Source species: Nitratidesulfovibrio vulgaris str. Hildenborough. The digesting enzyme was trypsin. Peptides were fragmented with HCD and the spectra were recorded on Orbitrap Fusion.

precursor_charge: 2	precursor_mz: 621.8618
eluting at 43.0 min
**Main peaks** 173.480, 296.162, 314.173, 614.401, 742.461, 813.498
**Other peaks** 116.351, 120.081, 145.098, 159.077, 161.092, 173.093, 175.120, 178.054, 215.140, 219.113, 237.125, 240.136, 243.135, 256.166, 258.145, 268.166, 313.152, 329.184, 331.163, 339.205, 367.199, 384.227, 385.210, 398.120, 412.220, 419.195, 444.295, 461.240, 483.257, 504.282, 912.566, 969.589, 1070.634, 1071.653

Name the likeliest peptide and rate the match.
TATGVAQGIVVAR [0.99]

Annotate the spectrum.
175.120 (y1), 444.295 (y4), 614.401 (y6), 742.461 (y7), 813.498 (y8), 912.566 (y9), 969.589 (y10), 1070.634 (y11), 173.093 (b2), 331.163 (b4), 313.152 (b4-H2O), 412.220 (b5-H2O), 483.257 (b6-H2O), 145.098 (a2), 159.077 (int(TG)), 240.136 (int(TGV-H2O)), 258.145 (int(TGV)), 329.184 (int(ATGV))

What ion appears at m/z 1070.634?
mz=1070.634; ion=y11; description=the last 11 residues (TGVAQGIVVAR), charge 1+

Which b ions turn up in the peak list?
b2 and b4.

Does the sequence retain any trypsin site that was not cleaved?
Missed cleavages: none.

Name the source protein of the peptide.
Uncharacterized protein (DVU_1219, Q72CR4), residues 638 to 650.